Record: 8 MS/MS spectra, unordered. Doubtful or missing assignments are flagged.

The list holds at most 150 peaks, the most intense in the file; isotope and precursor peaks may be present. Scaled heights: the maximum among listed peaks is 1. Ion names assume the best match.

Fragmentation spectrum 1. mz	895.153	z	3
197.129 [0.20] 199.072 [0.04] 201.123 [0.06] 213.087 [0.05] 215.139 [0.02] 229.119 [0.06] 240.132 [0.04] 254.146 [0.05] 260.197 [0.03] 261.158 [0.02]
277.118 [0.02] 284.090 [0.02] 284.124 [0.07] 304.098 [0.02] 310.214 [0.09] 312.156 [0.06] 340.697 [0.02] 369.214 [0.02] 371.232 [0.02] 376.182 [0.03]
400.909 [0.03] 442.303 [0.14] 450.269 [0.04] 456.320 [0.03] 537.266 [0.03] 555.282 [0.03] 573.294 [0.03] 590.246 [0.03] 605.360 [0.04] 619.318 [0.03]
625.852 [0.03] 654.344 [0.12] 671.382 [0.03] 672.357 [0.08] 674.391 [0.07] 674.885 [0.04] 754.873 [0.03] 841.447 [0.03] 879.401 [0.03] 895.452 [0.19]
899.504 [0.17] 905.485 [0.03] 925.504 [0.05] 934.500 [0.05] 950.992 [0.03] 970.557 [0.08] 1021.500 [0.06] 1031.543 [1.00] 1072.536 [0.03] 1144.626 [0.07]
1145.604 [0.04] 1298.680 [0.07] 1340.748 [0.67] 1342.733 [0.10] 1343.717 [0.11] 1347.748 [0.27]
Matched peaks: y4+ (442.303), y9+ (1031.543), y10+ (1144.626), y12+ (1340.748), b6+ (573.294), b7+ (672.357), b14+ (1343.717), b2-H2O+ (213.087), b3-H2O+ (284.124), b6-H2O+ (555.282), b7-H2O+ (654.344), b10-H2O+ (925.504), internal PV (197.129), internal LS (201.123), internal VE (229.119), internal PVI (310.214), internal TAPV (369.214), internal LSAV (371.232), internal PAEEY (590.246)
Rank 1: ETALSAVISAVETAPVIPAEEYPVVK 90%
Cleavages seen: 6 of 25 | From protein: A kinase (PRKA) anchor protein 12a (akap12a, E7F983) | Location: 1853-1878 | Protein's organism: Danio rerio

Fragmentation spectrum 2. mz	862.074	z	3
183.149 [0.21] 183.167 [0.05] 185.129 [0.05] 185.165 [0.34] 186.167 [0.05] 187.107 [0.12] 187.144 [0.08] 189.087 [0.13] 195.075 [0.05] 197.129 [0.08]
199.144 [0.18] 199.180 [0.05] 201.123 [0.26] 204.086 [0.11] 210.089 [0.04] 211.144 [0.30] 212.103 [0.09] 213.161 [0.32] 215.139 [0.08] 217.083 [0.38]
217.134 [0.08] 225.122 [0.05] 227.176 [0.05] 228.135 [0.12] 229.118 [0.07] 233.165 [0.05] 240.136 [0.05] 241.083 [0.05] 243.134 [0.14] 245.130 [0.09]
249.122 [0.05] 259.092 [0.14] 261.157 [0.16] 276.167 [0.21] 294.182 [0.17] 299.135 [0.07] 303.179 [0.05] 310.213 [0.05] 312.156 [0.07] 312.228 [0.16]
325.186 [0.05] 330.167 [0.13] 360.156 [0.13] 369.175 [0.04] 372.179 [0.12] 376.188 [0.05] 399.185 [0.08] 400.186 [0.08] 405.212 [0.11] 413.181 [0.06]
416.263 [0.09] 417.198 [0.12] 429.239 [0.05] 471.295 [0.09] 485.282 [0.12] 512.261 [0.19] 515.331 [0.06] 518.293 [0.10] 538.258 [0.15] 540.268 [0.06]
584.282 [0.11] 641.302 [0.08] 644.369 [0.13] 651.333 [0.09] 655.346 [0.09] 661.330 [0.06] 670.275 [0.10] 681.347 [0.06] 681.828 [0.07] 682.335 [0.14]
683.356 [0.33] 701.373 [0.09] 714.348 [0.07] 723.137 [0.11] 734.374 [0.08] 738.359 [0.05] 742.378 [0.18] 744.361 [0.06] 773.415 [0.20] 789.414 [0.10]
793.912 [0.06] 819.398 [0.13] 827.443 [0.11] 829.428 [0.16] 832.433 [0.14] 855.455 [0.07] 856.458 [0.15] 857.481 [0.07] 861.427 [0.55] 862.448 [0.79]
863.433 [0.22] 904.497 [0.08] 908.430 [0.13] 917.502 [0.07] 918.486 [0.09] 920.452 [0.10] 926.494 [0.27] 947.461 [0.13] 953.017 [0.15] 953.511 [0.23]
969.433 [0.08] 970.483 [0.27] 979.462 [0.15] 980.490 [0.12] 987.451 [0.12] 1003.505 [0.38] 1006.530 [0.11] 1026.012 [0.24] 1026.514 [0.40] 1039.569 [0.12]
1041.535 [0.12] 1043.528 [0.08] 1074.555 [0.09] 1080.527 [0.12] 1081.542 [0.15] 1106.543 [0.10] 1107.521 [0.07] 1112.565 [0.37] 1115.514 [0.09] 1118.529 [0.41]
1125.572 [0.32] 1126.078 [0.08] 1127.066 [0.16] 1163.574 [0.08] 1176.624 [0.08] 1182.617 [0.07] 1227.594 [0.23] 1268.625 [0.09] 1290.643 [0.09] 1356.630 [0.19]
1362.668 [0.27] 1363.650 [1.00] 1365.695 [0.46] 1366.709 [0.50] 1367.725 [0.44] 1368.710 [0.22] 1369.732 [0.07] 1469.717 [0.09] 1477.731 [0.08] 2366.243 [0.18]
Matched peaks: y2+ (294.182), y4+ (538.258), y5+ (651.333), y7+ (908.430), y8+ (979.462), y9+ (1080.527), y10+ (1227.594), y11+ (1356.630), y12+ (1469.717), b9+ (987.451), b10+ (1115.514), y19-NH3++ (1106.543), b6-H2O+ (670.275), b9-H2O+ (969.433)
Rank 1: EPEFNAAEVQIEFTAEQIEDFK 90%
Cleavages seen: 10 of 21 | From protein: Atrial myosin light chain (myl13, Q7ZUB0) | Location: 25-46 | Protein's organism: Danio rerio

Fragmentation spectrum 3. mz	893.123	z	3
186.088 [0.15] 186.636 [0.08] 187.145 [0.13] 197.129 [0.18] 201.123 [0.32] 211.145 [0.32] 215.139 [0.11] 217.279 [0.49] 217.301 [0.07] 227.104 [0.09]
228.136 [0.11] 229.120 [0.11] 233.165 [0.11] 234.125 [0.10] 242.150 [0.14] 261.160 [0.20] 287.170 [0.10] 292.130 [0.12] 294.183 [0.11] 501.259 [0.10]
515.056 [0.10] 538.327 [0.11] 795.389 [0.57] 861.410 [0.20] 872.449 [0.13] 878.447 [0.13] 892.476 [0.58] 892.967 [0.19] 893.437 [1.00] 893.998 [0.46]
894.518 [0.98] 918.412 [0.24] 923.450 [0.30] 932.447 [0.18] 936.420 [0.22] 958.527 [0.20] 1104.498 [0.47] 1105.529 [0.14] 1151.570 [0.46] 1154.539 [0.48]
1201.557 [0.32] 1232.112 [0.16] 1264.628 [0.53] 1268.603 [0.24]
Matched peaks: y2+ (294.183), y7+ (795.389), y8+ (923.450), y10+ (1151.570), y11+ (1264.628), y22++ (1232.112), b2+ (215.139), b8+ (936.420), b10+ (1104.498), b11+ (1201.557), b2-H2O+ (197.129), b8-H2O+ (918.412), a2+ (187.145), internal QG (186.088), internal LD-CO (201.123), internal PL (211.145), internal LD (229.120), internal LQ (242.150), internal PLVLD (538.327)
Rank 1: LTLM[Oxidation]C[Carbamidomethyl]ETAPAPLVLDLQGDLESFK 90%
Cleavages seen: 9 of 23 | From protein: Rho GDP-dissociation inhibitor 1 (arhgdia, Q802W6) | Location: 74-97 | Protein's organism: Danio rerio

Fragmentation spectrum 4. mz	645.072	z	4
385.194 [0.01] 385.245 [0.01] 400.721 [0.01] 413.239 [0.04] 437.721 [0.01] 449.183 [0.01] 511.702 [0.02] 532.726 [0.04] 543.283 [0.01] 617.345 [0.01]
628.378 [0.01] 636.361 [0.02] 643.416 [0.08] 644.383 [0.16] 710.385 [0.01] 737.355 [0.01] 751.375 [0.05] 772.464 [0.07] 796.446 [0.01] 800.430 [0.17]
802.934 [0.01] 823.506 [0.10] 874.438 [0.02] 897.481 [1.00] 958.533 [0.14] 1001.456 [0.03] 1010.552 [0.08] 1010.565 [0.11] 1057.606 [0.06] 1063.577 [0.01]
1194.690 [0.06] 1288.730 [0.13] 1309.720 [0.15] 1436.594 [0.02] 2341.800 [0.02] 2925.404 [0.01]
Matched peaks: no ion series assigned
Rank 1: no peptide assigned

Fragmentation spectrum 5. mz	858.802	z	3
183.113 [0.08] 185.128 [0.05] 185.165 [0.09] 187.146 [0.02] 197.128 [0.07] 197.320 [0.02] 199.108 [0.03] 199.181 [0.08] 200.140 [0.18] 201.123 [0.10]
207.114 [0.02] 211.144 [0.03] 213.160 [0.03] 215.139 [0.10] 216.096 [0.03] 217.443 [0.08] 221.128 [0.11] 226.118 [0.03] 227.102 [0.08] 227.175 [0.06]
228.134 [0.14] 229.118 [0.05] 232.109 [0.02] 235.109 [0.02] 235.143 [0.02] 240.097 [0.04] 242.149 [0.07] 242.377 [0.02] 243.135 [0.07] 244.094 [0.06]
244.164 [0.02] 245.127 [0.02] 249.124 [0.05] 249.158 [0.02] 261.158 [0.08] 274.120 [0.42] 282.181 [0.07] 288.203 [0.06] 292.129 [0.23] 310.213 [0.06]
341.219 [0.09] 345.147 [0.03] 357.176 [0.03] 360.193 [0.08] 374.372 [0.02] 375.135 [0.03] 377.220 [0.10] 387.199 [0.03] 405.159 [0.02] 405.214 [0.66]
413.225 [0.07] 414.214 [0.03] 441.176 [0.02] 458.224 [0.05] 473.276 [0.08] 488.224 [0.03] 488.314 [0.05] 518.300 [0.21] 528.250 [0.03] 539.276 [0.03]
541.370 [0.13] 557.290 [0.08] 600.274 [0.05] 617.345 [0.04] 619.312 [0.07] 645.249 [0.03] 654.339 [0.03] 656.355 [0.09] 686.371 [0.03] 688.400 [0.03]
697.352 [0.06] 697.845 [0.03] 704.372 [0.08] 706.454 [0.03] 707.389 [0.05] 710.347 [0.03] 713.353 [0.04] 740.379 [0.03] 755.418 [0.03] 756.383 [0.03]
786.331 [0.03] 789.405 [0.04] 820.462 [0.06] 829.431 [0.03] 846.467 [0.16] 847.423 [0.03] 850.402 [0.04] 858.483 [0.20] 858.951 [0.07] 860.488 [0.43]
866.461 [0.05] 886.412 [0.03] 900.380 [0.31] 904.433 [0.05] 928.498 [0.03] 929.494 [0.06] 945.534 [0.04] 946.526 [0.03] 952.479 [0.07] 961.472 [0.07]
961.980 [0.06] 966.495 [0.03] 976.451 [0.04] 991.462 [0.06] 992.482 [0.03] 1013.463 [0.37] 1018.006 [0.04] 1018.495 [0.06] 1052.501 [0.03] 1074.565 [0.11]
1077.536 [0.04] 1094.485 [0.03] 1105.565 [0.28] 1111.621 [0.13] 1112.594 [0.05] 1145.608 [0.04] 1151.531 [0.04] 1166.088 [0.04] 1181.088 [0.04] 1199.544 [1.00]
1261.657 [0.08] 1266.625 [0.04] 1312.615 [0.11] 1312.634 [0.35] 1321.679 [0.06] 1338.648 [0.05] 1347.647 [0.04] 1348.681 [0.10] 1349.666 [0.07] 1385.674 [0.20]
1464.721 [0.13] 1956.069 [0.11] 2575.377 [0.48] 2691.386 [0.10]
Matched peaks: y3++ (187.146), y5+ (541.370), y18+ (1956.069), b2+ (249.124), b5+ (619.312), b12++ (697.352), b13+ (1464.721), b14++ (789.405), b16++ (904.433), b17-NH3++ (952.479), a2+ (221.128)
Rank 1: TFEQLHTTIGHQALDDILPALLK 90%
Cleavages seen: 8 of 22 | From protein: Stalled ribosome sensor GCN1 (gcn1, A0AC58G8S1) | Location: 2024-2046 | Protein's organism: Danio rerio

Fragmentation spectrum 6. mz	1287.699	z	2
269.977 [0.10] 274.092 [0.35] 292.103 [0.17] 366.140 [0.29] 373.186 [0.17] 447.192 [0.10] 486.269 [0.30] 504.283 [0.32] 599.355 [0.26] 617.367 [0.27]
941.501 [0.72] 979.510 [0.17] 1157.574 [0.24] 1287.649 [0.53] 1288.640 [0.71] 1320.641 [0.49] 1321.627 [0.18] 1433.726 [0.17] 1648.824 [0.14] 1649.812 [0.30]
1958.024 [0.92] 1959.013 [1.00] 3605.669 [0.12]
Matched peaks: y10+ (941.501), y12+ (1157.574), y13+ (1320.641), y14+ (1433.726), y16+ (1648.824), y19+ (1958.024), y19++ (979.510), b5+ (504.283), b6+ (617.367), b4-H2O+ (373.186), b5-H2O+ (486.269), b6-H2O+ (599.355), y19+ isotope (1959.013)
Rank 1: TAAFLLPVLSQIYTDGPGEALQAAK 90%
Cleavages seen: 7 of 24 | From protein: RNA helicase (ddx3xb, A0A8M2BG36) | Location: 275-299 | Protein's organism: Danio rerio

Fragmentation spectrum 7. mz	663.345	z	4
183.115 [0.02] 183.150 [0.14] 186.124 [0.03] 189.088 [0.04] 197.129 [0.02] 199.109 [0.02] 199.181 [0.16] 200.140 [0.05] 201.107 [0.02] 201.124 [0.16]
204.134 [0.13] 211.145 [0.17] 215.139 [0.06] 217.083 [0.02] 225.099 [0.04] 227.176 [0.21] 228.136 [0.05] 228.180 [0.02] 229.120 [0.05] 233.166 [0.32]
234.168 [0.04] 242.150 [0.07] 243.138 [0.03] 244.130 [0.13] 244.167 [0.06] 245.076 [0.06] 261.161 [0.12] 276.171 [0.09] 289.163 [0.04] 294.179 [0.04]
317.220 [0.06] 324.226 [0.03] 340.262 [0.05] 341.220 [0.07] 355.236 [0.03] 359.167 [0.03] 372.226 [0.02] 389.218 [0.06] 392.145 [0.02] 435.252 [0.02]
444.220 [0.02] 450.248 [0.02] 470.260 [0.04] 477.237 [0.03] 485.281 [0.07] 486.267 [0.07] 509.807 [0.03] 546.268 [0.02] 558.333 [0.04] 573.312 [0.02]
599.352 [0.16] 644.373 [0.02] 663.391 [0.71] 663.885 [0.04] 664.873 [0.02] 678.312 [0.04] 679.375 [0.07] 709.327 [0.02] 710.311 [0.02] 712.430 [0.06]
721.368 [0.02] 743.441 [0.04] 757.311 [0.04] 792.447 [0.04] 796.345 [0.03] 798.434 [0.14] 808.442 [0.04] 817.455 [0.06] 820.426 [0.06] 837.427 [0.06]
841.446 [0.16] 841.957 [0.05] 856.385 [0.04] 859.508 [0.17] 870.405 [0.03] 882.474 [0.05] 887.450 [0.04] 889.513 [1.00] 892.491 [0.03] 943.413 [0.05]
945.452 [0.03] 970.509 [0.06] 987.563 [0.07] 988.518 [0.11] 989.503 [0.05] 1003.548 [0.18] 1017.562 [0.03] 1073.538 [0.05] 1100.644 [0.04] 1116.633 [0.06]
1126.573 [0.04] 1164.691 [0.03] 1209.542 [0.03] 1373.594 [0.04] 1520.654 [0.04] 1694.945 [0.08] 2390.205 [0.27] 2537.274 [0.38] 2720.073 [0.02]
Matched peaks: y2+ (204.134), y3+ (317.220), y6+ (679.375), y7+ (792.447), y8+ (889.513), y10+ (1164.691), y15++ (841.446), y21+ (2390.205), y22+ (2537.274), b2+ (261.161), b7+ (870.405), y2-H2O+ (186.124), y16-NH3++ (882.474), a2+ (233.166), internal FQL (389.218), internal FDE (392.145), a2+ isotope (234.168)
Rank 1: IFDEIDHVSPMTTFKPISFQLGK 90%
Cleavages seen: 10 of 22

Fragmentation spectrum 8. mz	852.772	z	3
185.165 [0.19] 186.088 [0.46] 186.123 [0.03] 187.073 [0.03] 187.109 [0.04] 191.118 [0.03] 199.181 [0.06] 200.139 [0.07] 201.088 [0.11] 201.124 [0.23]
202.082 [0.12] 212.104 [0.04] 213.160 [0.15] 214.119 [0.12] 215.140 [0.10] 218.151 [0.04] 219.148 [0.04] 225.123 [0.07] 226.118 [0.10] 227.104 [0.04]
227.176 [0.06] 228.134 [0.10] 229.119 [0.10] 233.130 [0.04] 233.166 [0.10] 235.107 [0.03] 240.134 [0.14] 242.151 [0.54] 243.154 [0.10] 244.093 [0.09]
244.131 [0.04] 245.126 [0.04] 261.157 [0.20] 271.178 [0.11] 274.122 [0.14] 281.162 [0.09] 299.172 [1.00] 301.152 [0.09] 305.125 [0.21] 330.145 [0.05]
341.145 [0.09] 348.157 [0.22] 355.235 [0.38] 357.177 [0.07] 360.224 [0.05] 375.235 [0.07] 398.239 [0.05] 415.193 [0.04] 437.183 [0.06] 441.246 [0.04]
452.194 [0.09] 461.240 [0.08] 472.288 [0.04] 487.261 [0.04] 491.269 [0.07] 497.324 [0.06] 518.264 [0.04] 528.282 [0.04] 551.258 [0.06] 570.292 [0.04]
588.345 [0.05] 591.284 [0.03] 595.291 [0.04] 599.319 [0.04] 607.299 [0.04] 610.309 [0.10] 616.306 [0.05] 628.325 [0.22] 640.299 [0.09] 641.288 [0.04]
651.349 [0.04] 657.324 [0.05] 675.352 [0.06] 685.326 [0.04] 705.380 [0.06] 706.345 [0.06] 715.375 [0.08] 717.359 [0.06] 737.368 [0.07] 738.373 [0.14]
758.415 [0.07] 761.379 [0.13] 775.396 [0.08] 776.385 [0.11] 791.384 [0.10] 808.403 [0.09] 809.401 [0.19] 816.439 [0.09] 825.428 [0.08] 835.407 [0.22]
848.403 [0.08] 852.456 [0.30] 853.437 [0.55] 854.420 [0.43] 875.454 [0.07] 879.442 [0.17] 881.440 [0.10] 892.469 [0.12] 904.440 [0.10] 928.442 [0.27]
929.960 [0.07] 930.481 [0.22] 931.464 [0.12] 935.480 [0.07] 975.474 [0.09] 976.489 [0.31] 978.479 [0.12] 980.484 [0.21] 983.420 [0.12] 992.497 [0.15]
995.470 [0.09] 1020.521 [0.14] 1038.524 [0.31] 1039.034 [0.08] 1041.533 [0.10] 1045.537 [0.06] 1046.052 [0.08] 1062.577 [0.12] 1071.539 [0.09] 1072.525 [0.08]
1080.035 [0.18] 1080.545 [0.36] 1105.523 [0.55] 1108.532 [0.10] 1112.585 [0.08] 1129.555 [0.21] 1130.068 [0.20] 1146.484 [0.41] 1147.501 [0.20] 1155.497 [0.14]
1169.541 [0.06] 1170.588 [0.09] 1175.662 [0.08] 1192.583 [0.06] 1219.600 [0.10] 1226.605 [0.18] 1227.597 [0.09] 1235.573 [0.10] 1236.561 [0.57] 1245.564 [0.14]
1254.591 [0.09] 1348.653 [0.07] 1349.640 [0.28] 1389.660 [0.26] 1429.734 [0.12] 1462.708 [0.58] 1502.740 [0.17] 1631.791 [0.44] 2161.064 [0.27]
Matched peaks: y2+ (261.157), y3+ (360.224), y4+ (491.269), y5+ (628.325), y6+ (791.384), y7+ (928.442), y8+ (1041.533), y9+ (1112.585), y10+ (1226.605), y11+ (1389.660), y12+ (1502.740), y13+ (1631.791), y15++ (929.960), y18++ (1080.035), y19++ (1129.555), b2+ (186.088), b3+ (299.172), b4+ (398.239), b6+ (599.319), y2-NH3+ (244.131), y18-NH3++ (1071.539), b3-H2O+ (281.162), a3+ (271.178), internal VSN (301.152), internal NIE (357.177), internal SNVN (415.193), internal NVNI (441.246), y18++ isotope (1080.545)
Rank 1: NALVSNVNIELYNALHYHMVNK 99%
Cleavages seen: 17 of 21 | From protein: Periostin (postnb, A0A0R4IS83) | Location: 151-172 | Protein's organism: Danio rerio

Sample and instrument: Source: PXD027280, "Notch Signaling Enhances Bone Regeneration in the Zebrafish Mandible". Sample species: Danio rerio. Cleavage enzyme: trypsin. Spectrometer: Q Exactive HF. Peaks come from MaxQuant's processed lists, in which most multiply charged fragments are given as 1+.